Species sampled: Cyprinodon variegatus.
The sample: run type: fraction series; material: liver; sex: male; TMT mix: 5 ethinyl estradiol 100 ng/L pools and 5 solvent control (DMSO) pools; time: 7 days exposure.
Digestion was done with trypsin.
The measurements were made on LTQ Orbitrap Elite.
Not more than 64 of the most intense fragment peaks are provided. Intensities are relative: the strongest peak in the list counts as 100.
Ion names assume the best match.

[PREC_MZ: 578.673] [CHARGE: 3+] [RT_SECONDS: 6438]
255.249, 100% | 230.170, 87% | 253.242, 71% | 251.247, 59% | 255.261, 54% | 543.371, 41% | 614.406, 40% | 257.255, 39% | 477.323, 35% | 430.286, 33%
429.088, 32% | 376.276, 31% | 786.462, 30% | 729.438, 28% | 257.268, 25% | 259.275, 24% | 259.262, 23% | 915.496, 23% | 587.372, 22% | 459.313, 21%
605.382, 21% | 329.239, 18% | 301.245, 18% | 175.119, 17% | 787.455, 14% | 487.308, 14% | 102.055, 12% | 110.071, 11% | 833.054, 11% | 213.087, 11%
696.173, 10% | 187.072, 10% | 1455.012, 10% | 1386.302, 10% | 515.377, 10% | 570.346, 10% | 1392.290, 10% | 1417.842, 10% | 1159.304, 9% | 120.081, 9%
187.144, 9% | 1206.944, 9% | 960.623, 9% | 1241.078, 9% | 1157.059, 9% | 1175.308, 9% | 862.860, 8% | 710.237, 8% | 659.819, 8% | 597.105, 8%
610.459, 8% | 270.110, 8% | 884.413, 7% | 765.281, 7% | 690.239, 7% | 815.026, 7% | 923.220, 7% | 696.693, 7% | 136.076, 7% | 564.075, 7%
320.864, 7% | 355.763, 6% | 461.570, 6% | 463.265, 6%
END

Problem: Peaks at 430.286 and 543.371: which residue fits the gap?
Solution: It works out to 113.085, which fits leucine or isoleucine (L/I) (residue mass 113.084).

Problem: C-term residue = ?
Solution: K = lysine.

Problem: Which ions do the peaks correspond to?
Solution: 102.055: Imm-E; 230.170: whole tag; 301.245: a1+; 329.239: b1+; 376.276: y1+; 430.286: b2+; 459.313: y2-H2O+; 477.323: y2+; 515.377: a3+; 543.371: b3+; 587.372: y3-H2O+; 605.382: y3+; 614.406: b4+; 729.438: b5+; 786.462: b6+; 915.496: b7+

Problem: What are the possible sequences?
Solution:
1. (tmt)-VTLAN(deam)GETLQTK(tmt), probability 0.99

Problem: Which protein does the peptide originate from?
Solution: Ubiquinone biosynthesis monooxygenase COQ6, mitochondrial (COQ6, A0A3Q2EKU4), residues 205 to 216.